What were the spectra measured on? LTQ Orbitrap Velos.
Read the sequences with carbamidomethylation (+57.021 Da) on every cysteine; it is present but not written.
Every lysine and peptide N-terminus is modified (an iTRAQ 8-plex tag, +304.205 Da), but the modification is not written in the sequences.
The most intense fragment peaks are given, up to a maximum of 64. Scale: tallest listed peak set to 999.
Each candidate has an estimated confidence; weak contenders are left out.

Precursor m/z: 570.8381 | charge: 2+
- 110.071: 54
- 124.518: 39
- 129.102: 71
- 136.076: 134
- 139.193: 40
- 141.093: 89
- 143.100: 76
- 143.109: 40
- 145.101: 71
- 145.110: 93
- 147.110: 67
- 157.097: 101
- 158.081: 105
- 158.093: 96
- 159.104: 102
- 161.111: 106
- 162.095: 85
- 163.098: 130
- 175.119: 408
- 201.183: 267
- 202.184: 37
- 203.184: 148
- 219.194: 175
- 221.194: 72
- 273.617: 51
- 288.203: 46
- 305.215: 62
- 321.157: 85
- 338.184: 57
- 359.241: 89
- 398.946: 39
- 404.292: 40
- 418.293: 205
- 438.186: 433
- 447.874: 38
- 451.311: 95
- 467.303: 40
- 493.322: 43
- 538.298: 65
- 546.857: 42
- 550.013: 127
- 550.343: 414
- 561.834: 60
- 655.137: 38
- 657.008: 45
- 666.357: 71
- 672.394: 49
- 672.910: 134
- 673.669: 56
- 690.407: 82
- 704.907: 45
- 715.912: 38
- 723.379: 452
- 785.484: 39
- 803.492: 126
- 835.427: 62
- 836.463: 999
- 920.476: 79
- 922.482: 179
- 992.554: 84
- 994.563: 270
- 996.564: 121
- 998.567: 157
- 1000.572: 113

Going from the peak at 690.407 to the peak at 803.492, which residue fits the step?
Taking the difference yields 113.085, in agreement with leucine or isoleucine (L/I), residue mass 113.084.

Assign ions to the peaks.
- 136.076: imm. Y
- 158.093: y1-NH3
- 175.119: y1
- 305.215: tag ion
- 321.157: y2-NH3
- 338.184: y2
- 418.293: b1
- 538.298: y4
- 561.834: precursor-H2O++
- 666.357: y5
- 672.394: b4-H2O
- 690.407: b4
- 723.379: y6
- 785.484: b5-H2O
- 803.492: b5

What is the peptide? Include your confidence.
LGQSLYR - 99%

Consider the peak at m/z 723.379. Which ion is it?
The ion at m/z 723.379 is y6, corresponding to the last 6 residues (GQSLYR), charge 1+.

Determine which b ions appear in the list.
b1, b4 and b5.

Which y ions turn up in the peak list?
y1, y2, y4, y5 and y6.

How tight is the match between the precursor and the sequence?
Calculated m/z 570.8376 implies an error of +1.0 ppm.